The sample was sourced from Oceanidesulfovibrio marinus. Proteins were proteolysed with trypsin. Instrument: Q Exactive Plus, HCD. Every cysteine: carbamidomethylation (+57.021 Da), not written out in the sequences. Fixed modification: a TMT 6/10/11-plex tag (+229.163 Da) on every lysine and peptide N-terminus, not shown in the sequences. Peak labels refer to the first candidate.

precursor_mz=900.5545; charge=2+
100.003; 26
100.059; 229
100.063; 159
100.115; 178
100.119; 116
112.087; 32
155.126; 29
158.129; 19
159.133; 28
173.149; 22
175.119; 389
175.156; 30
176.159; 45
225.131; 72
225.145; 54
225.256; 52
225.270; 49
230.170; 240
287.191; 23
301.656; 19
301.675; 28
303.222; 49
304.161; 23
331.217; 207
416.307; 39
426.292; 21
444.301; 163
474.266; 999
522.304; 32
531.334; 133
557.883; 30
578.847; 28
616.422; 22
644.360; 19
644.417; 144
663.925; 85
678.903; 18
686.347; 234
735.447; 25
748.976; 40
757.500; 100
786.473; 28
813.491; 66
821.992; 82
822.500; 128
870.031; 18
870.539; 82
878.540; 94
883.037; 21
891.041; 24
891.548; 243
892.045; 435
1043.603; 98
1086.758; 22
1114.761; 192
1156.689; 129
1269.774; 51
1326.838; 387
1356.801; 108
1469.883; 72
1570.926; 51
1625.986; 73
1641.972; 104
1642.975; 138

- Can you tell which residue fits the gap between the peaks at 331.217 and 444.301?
  Spacing 113.084 -> leucine or isoleucine (L/I), residue mass 113.084.

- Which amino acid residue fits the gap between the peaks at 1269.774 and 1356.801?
  The difference is 87.027, which corresponds to serine (S), residue mass 87.032.

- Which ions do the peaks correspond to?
  175.119 is y1, 304.161 is y2, 474.266 is y4, 686.347 is y6, 1043.603 is y7, 522.304 is y7(2+), 1156.689 is y8, 578.847 is y8(2+), 1269.774 is y9, 1356.801 is y10, 678.903 is y10(2+), 1469.883 is y11, 735.447 is y11(2+), 331.217 is b1, 444.301 is b2, 531.334 is b3, 644.417 is b4, 757.500 is b5, 1114.761 is b6, 557.883 is b6(2+), 1326.838 is b8, 663.925 is b8(2+), 748.976 is b10(2+), 1625.986 is b11, 813.491 is b11(2+), 426.292 is b2-H2O, 303.222 is a1, 416.307 is a2, 616.422 is a4, 1086.758 is a6, 891.548 is p-H2O(2+), 892.045 is p-NH3(2+), 112.087 is immonium R-NH3, 230.170 is intact tag

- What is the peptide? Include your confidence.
  TLSIIKPDAVER [0.99]